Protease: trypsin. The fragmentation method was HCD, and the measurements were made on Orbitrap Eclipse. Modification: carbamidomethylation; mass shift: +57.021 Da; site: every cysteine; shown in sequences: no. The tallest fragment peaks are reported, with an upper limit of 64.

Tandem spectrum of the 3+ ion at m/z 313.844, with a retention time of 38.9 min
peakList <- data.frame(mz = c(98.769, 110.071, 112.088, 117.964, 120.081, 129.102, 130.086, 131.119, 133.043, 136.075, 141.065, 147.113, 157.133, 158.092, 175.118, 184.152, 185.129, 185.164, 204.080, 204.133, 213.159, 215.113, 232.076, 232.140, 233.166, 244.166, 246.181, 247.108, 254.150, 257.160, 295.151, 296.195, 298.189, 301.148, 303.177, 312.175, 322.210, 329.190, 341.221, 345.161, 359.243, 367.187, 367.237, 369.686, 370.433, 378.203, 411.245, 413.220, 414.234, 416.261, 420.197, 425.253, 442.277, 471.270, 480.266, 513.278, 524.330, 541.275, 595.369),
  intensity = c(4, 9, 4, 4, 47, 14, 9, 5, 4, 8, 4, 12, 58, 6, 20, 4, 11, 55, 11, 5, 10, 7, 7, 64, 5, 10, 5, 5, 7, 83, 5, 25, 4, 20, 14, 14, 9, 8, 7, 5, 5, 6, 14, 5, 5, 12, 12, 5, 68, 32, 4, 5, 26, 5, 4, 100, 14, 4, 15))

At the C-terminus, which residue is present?
R (arginine).

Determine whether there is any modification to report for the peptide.
No, none.

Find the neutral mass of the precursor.
Result 938.510 Da; calc: (m/z − 1.00728) × 3.

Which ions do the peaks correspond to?
175.118: y(1)+
312.175: y(2)+
411.245: y(3)+
524.330: y(4)+
595.369: y(5)+
298.189: y(5)++
378.203: y(6)++
185.129: b(2)+
345.161: b(3)+
158.092: y(1)-NH3+
295.151: y(2)-NH3+
369.686: y(6)-NH3++
157.133: a(2)+
110.071: immonium H
112.088: immonium R-NH3
133.043: immonium C(cam)

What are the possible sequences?
ALCALVHR 0.99